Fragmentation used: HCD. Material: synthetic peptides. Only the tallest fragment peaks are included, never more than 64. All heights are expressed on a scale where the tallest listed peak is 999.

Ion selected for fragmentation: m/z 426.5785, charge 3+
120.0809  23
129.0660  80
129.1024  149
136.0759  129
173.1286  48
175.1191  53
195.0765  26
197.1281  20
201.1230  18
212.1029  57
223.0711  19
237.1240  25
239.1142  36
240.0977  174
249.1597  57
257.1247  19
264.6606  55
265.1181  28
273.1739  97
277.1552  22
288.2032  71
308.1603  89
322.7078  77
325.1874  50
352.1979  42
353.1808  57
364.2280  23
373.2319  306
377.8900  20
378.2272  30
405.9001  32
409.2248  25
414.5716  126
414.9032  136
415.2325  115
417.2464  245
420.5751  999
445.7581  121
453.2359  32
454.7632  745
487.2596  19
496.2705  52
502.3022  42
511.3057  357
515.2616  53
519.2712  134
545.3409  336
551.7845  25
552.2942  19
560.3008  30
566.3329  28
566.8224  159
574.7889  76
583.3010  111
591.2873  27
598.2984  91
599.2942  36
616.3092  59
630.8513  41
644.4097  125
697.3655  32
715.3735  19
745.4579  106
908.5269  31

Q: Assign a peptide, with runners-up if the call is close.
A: QQIYTVKEIR 0.99

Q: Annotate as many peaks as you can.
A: {"imm Y": 136.0759, "internal TV-CO": 173.1286, "y1": 175.1191, "internal TV": 201.1230, "internal YT-CO": 237.1240, "b2-H2O": 239.1142, "b2-NH3": 240.0977, "internal IY-CO": 249.1597, "b2": 257.1247, "y4-NH3^2+": 264.6606, "internal YT": 265.1181, "y4^2+": 273.1739, "internal IY": 277.1552, "y2": 288.2032, "y5^2+": 322.7078, "b3-H2O": 352.1979, "b3-NH3": 353.1808, "y6-H2O^2+": 364.2280, "y6^2+": 373.2319, "y3": 417.2464, "precursor-H2O^3+": 420.5751, "y7-H2O^2+": 445.7581, "y7^2+": 454.7632, "y8-H2O^2+": 502.3022, "y8^2+": 511.3057, "b4-H2O": 515.2616, "y4": 545.3409, "y9-H2O^2+": 566.3329, "y9-NH3^2+": 566.8224, "b5-H2O": 616.3092, "y5": 644.4097, "b6-H2O": 715.3735, "y6": 745.4579, "y7": 908.5269}

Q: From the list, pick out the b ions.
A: b2.